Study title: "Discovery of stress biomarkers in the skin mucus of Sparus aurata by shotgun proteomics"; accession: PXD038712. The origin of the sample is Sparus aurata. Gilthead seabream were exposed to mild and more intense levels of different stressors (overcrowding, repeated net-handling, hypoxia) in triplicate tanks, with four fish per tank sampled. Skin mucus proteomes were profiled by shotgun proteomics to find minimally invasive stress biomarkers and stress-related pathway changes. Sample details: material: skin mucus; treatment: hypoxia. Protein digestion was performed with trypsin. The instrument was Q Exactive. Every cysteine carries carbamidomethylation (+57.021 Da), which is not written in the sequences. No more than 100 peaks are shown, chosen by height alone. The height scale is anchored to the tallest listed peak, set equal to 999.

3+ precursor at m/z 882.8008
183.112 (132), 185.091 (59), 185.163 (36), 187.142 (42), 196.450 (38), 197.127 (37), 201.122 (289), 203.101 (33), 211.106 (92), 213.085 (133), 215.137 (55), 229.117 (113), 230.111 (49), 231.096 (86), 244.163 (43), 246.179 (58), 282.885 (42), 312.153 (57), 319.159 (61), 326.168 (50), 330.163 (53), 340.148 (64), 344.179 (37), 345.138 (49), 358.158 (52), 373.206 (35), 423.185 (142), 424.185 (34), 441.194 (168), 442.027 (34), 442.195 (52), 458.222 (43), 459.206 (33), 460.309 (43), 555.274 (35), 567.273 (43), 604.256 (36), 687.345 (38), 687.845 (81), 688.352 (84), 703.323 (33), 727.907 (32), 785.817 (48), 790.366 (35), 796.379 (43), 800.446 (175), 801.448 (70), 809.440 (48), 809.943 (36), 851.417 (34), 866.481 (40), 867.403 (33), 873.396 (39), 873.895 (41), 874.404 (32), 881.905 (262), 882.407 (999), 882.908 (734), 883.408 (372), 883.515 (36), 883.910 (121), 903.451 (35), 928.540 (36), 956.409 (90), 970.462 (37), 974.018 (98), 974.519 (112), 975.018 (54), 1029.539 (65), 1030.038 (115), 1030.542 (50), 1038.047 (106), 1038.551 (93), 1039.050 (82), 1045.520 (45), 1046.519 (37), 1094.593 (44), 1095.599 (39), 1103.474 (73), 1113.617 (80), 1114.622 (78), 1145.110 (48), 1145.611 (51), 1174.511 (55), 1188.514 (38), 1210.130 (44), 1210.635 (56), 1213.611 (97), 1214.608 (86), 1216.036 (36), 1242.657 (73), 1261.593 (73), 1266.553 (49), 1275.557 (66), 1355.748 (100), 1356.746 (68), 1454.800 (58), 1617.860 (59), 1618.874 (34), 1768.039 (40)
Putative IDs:
1. EVETIQTDIYVLEGQKPQDTIVK 99%
Explained intensity: 37%
Bonds covered: 14 of 22
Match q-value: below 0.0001
From protein: Periplakin (PPL, A0A671V0I1)
Taxon: Sparus aurata
Observed mass: 2645.381 Da
Residues the ladder does not order: E1-V2, T7-I9, G14-Q15, P17-D19, T20-I21, V22-K23
Fragment annotation:
mz,ion
201.12,a2+
800.45,y7+
441.19,b4-H2O+
1030.04,y18-NH3++ isotope
229.12,b2+
974.52,y17++ isotope
1038.05,y18++
1355.75,y12+
974.02,y17++
1038.55,y18++ isotope
211.11,b2-H2O+
1039.05,y18++ 2nd isotope
1113.62,y10+
1114.62,y10+ isotope
1242.66,y11+
801.45,y7+ isotope
1356.75,y12+ isotope
1029.54,y18-NH3++
340.15,b3-H2O+
1617.86,y14+
1454.80,y13+
246.18,y2+
975.02,y17++ 2nd isotope
330.16,a3+
442.20,b4-H2O+ isotope
358.16,b3+
1145.61,y20++ isotope
326.17,internal ETI-H2O
1030.54,y18-NH3++ 2nd isotope
345.14,internal QTD
1145.11,y20++
809.44,y14++
1094.59,y19++
458.22,internal IQTD
460.31,y4+
344.18,internal ETI
928.54,y8+
809.94,y14++ isotope
555.27,internal PQDTI
1618.87,y14+ isotope
459.21,b4+
727.91,y13++
Likely interfering peptide: YKPESNAITAEGITAFCTQFTDGK (3+, m/z 883.75): y3+ 319.16, y5+ 567.27, b7+ 790.37, y7+ 796.38, b8+ 903.45, y8+ 956.41, y9+ 1103.47, y10+ 1174.51, b12+ 1261.59, y11+ 1275.56